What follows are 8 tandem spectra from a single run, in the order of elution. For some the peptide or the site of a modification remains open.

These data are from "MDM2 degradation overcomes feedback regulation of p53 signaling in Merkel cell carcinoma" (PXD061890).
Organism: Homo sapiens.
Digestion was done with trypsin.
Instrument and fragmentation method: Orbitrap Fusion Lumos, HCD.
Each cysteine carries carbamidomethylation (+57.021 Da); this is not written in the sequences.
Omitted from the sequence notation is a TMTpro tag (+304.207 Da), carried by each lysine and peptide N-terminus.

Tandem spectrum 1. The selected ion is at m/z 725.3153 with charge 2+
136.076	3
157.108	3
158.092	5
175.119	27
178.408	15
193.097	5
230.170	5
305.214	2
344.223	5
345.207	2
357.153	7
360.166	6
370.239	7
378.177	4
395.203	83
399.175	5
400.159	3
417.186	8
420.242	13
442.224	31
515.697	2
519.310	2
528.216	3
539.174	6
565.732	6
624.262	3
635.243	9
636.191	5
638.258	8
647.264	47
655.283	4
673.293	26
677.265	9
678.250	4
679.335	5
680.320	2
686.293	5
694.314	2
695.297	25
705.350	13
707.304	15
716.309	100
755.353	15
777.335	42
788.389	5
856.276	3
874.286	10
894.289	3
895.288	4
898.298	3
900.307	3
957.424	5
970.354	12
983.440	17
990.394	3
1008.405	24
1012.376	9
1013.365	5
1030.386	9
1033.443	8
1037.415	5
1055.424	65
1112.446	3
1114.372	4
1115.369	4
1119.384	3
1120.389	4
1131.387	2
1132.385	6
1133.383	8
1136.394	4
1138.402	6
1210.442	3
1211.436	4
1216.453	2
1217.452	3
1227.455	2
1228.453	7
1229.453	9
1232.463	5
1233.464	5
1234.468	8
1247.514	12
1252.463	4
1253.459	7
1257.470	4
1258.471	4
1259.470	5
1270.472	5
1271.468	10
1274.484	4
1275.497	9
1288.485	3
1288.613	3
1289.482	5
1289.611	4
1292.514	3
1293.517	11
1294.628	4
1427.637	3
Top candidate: DGYDYDGYR plus a sodium ion in place of a proton (+21.982 Da), site not determined
Confidence in the match: 90%
Species: Homo sapiens
Neutral mass: 1448.616 Da
Peaks accounted for: immonium Y at 136.076 | y1-H2O at 157.108 | y1-NH3 at 158.092 | y1 at 175.119 | whole tag at 305.214 | y3-NH3 at 378.177 | y3 at 395.203 | b1 at 420.242 | y8(2+) at 515.697 | y5-H2O at 655.283 | y5 at 673.293 | parent-H2O(2+) at 716.309 | b4 at 777.335 | y8-H2O at 1012.376 | y8-NH3 at 1013.365 | y8 at 1030.386 | b6-H2O at 1037.415 | b6 at 1055.424 | b7 at 1112.446

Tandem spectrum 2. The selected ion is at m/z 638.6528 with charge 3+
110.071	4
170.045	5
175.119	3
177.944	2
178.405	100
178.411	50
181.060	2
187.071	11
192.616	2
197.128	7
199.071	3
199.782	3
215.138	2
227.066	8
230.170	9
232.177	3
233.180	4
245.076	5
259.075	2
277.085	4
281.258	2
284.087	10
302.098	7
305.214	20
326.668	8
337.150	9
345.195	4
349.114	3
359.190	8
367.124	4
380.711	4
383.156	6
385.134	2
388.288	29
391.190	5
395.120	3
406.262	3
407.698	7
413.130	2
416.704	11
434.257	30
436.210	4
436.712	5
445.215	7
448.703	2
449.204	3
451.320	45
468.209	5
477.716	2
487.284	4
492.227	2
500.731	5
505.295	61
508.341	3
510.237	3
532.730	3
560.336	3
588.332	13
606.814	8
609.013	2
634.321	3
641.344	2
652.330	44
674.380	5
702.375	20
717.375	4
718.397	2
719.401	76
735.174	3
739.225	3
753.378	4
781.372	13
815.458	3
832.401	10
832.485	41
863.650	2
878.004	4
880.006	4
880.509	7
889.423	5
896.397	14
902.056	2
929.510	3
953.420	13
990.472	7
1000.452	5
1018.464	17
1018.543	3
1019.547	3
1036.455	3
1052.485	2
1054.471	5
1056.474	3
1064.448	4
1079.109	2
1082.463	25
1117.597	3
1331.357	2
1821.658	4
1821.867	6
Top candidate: EAM[Oxidation]EDGEID[Dehydrated]GNK
Confidence in the match: 85%
Alternative assignments: something else, 15%
Monoisotopic mass: 1912.9334 Da
Precursor error: +1.7 ppm
Cleavages seen: 9 of 11
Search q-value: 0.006
Species: Homo sapiens
Neutral mass: 1912.937 Da
Peaks accounted for: int GE at 187.071 | int ED-H2O at 227.066 | int ED at 245.076 | int M[Oxidation]E-H2O at 259.075 | int M[Oxidation]E at 277.085 | int EDG-H2O at 284.087 | int EDG at 302.098 | whole tag at 305.214 | a1 at 406.262 | b1 at 434.257 | y1 at 451.320 | b2-H2O at 487.284 | b2 at 505.295 | b3-CH4SO at 588.332 | b3-H2O at 634.321 | b3 at 652.330 | y4-NH3 at 702.375 | b4-CH4SO at 717.375 | y4 at 719.401 | a4 at 753.378 | b4 at 781.372 | y5-NH3 at 815.458 | b5-CH4SO at 832.401 | y5 at 832.485 | b6-CH4SO at 889.423 | b5 at 896.397 | b6 at 953.420 | b7-CH4SO at 1018.464 | y7 at 1018.543 | y7 13C at 1019.547 | a7 at 1054.471 | b7-H2O at 1064.448 | b7 at 1082.463

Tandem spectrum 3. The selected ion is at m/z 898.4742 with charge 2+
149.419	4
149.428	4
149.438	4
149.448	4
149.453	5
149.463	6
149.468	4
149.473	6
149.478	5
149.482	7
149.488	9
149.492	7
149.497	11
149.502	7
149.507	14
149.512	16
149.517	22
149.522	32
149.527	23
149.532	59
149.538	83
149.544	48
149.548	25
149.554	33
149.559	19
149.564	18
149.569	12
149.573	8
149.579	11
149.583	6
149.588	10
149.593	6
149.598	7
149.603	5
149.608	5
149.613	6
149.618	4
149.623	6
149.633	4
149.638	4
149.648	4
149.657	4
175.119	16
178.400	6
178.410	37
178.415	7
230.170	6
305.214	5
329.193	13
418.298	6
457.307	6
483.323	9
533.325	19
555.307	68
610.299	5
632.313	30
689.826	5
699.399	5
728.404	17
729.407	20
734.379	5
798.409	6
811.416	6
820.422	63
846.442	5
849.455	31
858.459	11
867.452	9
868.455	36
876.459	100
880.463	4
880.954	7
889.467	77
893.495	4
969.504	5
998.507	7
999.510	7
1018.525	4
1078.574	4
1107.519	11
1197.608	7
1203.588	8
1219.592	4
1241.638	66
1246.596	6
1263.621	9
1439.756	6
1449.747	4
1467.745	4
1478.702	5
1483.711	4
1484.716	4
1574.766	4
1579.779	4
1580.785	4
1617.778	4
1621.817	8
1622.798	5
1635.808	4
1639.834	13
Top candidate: LDYGQHVVAGTPGR + a sodium ion in place of a proton (+21.982 Da) (site open)
Confidence in the match: 30%
Alternative assignments: something else, 70%
Neutral mass: 1794.934 Da
Peaks accounted for: y1 at 175.119 | whole tag at 305.214 | y3 at 329.193 | b1 at 418.298 | b2 at 555.307 | y13(2+) at 689.826 | b11(2+) at 734.379 | b13(2+) at 811.416 | y9-NH3 at 876.459 | parent-H2O(2+) at 889.467 | y9 at 893.495 | y11 at 1078.574 | y12 at 1241.638 | a11 at 1439.756 | b11-H2O at 1449.747 | b11 at 1467.745 | b13 at 1621.817

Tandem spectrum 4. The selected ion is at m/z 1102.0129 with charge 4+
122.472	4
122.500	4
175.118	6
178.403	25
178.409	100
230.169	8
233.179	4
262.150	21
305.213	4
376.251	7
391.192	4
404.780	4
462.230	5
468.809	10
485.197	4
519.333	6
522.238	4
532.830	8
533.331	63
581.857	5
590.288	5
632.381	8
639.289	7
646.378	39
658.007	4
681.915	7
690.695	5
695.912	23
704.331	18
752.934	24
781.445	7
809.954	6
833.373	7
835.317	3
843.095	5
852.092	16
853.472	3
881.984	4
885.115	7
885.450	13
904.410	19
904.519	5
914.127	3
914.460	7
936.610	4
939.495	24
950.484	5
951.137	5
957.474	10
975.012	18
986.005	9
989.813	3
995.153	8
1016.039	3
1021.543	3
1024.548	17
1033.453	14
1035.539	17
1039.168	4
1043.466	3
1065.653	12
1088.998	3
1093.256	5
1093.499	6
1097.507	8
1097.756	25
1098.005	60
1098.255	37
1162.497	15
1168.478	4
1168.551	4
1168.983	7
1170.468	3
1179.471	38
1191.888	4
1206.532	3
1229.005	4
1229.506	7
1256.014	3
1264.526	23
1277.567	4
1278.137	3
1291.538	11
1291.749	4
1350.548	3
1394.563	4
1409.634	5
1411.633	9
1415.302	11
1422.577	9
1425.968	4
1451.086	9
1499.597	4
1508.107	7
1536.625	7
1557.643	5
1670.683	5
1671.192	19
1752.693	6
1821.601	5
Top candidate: AKQEPEVNGGSGDAVPSGNEVSENMEEEAENQAESR + a sodium ion in place of a proton (+21.982 Da) (site open)
Confidence in the match: 90%
Species: Homo sapiens
Neutral mass: 4404.022 Da
Peaks accounted for: y1 at 175.118 | y2 at 262.150 | whole tag at 305.213 | b1 at 376.251 | y3 at 391.192 | b2(2+) at 404.780 | y4 at 462.230 | b3(2+) at 468.809 | b4(2+) at 533.331 | b5(2+) at 581.857 | y5 at 590.288 | b6(2+) at 646.378 | b7(2+) at 695.912 | y6 at 704.331 | b8(2+) at 752.934 | b9(2+) at 781.445 | b10(2+) at 809.954 | y7 at 833.373 | b11(2+) at 853.472 | b12(2+) at 881.984 | y8 at 904.410 | b3 at 936.610 | b13(2+) at 939.495 | b14(2+) at 975.012 | b15-NH3(2+) at 1016.039 | b15(2+) at 1024.548 | y9 at 1033.453 | b4 at 1065.653 | parent-H2O(4+) at 1097.507 | parent-NH3(4+) at 1097.756 | parent-NH3(4+) 13C at 1098.005 | parent-NH3(4+) 13C2 at 1098.255 | y10 at 1162.497 | y21-H2O(2+) at 1170.468 | y21(2+) at 1179.471 | y22(2+) at 1229.005 | y22(2+) 13C at 1229.506 | y23-NH3(2+) at 1256.014 | y23(2+) at 1264.526 | y11 at 1291.538 | b6 at 1291.749 | y25(2+) at 1350.548 | y12 at 1422.577 | y28(2+) at 1451.086 | y29-NH3(2+) at 1499.597 | y29(2+) at 1508.107 | y13 at 1536.625 | y30(2+) at 1557.643 | y32(2+) at 1670.683 | y32(2+) 13C at 1671.192 | y15 at 1752.693

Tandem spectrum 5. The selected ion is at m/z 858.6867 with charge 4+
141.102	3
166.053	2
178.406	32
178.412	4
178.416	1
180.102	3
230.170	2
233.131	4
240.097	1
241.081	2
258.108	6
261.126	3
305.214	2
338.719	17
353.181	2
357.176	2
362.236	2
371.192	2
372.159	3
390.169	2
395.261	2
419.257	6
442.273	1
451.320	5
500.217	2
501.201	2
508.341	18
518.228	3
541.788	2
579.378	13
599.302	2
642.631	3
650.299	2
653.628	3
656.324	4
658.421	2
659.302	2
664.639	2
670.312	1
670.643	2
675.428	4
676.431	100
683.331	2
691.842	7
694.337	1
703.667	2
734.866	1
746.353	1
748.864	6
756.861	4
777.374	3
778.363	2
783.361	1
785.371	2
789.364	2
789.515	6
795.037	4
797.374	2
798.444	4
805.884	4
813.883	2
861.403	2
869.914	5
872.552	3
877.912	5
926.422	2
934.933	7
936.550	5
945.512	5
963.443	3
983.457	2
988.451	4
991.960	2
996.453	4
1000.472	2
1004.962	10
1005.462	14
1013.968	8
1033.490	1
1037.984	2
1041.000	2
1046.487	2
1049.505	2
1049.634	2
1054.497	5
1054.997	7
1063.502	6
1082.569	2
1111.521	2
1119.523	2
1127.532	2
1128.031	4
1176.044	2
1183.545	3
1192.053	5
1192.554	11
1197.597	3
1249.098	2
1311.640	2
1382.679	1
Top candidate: no peptide assigned
Neutral mass: 3430.718 Da

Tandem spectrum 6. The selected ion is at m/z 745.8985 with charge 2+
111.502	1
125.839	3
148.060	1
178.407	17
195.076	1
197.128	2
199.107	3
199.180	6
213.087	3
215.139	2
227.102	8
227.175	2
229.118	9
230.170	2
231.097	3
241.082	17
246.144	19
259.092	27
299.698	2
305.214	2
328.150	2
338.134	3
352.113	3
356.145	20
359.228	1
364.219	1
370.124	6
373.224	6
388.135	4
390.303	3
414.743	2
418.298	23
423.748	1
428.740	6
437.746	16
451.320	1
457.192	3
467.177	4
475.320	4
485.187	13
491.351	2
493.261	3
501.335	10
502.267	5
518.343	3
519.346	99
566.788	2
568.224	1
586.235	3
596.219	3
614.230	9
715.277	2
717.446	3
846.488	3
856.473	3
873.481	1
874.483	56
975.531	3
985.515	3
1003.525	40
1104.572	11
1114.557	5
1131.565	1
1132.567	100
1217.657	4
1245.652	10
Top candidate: LTPEEEEILN
Confidence in the match: 99%
Monoisotopic mass: 1489.7836 Da
Precursor error: -0.8 ppm
Cleavages seen: 6 of 9
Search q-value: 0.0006
Species: Homo sapiens
Neutral mass: 1489.782 Da
Specificity: one end was not made by the enzyme
Peaks accounted for: int TP at 199.107 | int IL-CO at 199.180 | int PE at 227.102 | int IL at 227.175 | y2-NH3 at 229.118 | int EE-CO at 231.097 | int EE-H2O at 241.082 | y2 at 246.144 | int EE at 259.092 | whole tag at 305.214 | int TPE at 328.150 | int PEE-H2O at 338.134 | int PEE at 356.145 | y3 at 359.228 | int EEE-H2O at 370.124 | int EEE at 388.135 | a1 at 390.303 | b1 at 418.298 | int TPEE at 457.192 | int PEEE at 485.187 | a2 at 491.351 | b2-H2O at 501.335 | b2 at 519.346 | int PEEEE at 614.230 | a5 at 846.488 | b5-H2O at 856.473 | b5 at 874.483 | a6 at 975.531 | b6-H2O at 985.515 | b6 at 1003.525 | a7 at 1104.572 | b7-H2O at 1114.557 | b7 at 1132.567 | a8 at 1217.657 | b8 at 1245.652

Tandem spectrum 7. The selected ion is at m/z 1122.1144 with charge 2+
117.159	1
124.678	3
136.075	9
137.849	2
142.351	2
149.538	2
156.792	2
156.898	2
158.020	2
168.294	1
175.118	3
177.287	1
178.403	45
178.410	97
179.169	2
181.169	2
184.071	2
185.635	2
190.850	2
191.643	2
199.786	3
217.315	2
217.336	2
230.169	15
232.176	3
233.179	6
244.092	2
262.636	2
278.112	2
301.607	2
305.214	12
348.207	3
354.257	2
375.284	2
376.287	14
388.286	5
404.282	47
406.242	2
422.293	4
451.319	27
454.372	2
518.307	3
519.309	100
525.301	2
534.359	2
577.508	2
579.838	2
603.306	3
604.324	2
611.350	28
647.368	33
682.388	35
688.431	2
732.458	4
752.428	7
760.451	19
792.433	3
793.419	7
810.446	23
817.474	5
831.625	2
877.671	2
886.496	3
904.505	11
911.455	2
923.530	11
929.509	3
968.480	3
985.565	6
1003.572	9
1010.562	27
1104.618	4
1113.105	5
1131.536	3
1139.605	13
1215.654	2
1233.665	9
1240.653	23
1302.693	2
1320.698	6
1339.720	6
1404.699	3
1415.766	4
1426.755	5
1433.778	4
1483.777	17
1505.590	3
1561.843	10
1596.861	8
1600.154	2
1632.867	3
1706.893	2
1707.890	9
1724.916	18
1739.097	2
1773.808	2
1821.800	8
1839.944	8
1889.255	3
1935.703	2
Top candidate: VN[Deamidated]QIGSVTESIQACK
Confidence in the match: 50%
Alternative assignments: VN[Deamidated]QIGSVTESLQACK, 50%
The I/L forms fit the peaks equally well.
Neutral mass: 2242.214 Da
Peaks accounted for under the best match: int N[Deamidated]Q at 244.092 | whole tag at 305.214 | a1 at 376.287 | b1 at 404.282 | y1 at 451.319 | b2 at 519.309 | y2 at 611.350 | b3 at 647.368 | y3 at 682.388 | a4 at 732.458 | b4 at 760.451 | y4-H2O at 792.433 | y4-NH3 at 793.419 | y4 at 810.446 | b5 at 817.474 | b6-H2O at 886.496 | b6 at 904.505 | y5 at 923.530 | b7-H2O at 985.565 | b7 at 1003.572 | y6 at 1010.562 | b8 at 1104.618 | parent-H2O(2+) at 1113.105 | y7 at 1139.605 | b9-H2O at 1215.654 | b9 at 1233.665 | y8 at 1240.653 | b10-H2O at 1302.693 | b10 at 1320.698 | y9 at 1339.720 | b11-H2O at 1415.766 | y10 at 1426.755 | b11 at 1433.778 | y11 at 1483.777 | b12 at 1561.843 | y12 at 1596.861 | b13 at 1632.867 | y13-H2O at 1706.893 | y13-NH3 at 1707.890 | y13 at 1724.916 | y14 at 1839.944

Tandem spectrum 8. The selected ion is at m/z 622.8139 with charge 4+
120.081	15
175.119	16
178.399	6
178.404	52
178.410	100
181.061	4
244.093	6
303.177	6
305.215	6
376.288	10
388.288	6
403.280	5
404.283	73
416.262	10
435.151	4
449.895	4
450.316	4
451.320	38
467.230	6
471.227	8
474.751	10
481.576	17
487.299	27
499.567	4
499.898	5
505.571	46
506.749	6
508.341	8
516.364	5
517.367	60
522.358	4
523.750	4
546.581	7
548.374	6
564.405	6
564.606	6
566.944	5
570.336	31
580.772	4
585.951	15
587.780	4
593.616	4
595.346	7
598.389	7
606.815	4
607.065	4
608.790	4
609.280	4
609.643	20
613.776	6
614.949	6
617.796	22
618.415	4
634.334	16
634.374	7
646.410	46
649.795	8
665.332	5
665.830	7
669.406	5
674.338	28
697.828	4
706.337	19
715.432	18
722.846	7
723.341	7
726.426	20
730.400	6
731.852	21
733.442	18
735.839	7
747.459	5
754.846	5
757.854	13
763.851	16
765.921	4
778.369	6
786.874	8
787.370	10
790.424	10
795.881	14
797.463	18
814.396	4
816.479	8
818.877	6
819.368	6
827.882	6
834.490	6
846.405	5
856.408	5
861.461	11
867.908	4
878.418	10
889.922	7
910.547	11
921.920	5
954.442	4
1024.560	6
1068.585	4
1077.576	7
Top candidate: VIESTQDLGNDLAGVM[Oxidation]ALQR with a calcium ion in place of two protons (+37.947 Da); the site is not settled
Confidence in the match: 90%
Species: Homo sapiens
Neutral mass: 2487.226 Da
Peaks accounted for: y1 at 175.119 | y2 at 303.177 | whole tag at 305.215 | a1 at 376.288 | b1 at 404.283 | y3 at 416.262 | y4 at 487.299 | b2 at 517.367 | y5-CH4SO at 570.336 | parent-CH4SO(4+) at 606.815 | parent-CH4SO(4+) 13C at 607.065 | y12-CH4SO(2+) at 617.796 | a3 at 618.415 | y5 at 634.334 | b3 at 646.410 | y12(2+) at 649.795 | y6-CH4SO at 669.406 | y13-CH4SO(2+) at 674.338 | y13-NH3(2+) at 697.828 | y13(2+) at 706.337 | b4-H2O at 715.432 | y7-CH4SO at 726.426 | y14-CH4SO(2+) at 731.852 | b4 at 733.442 | y14-H2O(2+) at 754.846 | y14(2+) at 763.851 | y7 at 790.424 | y15-CH4SO(2+) at 795.881 | y8-CH4SO at 797.463 | b5-H2O at 816.479 | y15-H2O(2+) at 818.877 | y15-NH3(2+) at 819.368 | y15(2+) at 827.882 | b5 at 834.490 | y8 at 861.461 | y17-CH4SO(2+) at 889.922 | y9-CH4SO at 910.547 | y17(2+) at 921.920 | b7 at 1077.576